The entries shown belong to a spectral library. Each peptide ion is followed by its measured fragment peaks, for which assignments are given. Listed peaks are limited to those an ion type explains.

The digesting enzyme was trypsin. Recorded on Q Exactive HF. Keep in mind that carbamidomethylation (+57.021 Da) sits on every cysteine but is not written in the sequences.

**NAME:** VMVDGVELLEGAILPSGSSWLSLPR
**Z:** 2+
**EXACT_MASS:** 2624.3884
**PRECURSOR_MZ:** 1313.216
mz	I %	annotation
1187.626	100	y11+i
1186.623	97	y11
1300.712	56	y12+i
1541.850	43	y15+i
1299.708	42	y12
1540.854	27	y15
272.172	26	y2
1783.983	25	y17+i
1413.793	22	y13+i
1669.903	20	y16
1412.793	17	y13
1782.970	14	y17
502.234	13	b5
1897.058	13	y18+i
472.291	10	y4
843.430	9	b8
231.117	9	b2
272.127	9	internal VDG
730.346	7	b7
371.195	7	internal VDGV
956.515	7	b9
1896.068	6	y18
401.168	6	internal DGVE
1213.619	6	b12
1483.818	5	y14
203.122	5	a2
Conf.: almost certain, 99%